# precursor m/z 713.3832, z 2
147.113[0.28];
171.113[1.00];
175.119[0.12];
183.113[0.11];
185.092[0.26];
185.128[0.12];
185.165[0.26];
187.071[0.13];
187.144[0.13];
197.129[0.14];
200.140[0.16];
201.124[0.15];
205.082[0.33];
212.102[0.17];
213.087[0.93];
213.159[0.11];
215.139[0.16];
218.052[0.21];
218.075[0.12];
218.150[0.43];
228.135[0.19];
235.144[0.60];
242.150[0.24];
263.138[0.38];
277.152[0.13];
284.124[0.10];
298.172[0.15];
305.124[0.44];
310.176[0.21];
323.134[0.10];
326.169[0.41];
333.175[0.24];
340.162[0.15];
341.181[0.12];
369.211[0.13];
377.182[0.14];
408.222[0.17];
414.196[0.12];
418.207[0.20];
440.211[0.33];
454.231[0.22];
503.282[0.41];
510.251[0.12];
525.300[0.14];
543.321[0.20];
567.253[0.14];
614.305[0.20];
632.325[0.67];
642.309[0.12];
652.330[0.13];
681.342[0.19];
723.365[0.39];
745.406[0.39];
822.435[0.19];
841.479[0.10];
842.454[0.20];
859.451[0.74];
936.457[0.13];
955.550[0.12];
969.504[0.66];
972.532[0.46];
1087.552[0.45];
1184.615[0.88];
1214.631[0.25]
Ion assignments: 171.113 [b2], 1184.615 [y11], 859.451 [y8], 632.325 [y6], 972.532 [y9], 1087.552 [y10], 218.150 [y2], 503.282 [y5], 326.169 [internal PDI], 745.406 [y7], 440.211 [internal PDIN], 147.113 [y1], 333.175 [y3], 242.150 [b3], 454.231 [b5], 200.140 [y2-H2O], 201.124 [y2-NH3], 414.196 [internal NIEG], 284.124 [internal APD]
Sequence: LGAPDINIEGLDAK (confidence 99%)
Elemental formula: C62H104N16O22
Peptide ends: one end was not made by the enzyme

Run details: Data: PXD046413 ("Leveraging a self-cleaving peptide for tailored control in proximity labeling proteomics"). In terms of species, the sample is from Homo sapiens. Conditions of this sample: material: cells; extract: streptavidin pull-down of biotinylated proteins. Digestion enzyme: trypsin. Data acquired on Q Exactive HF. The software merged each recognised isotope cluster into one peak at charge 1.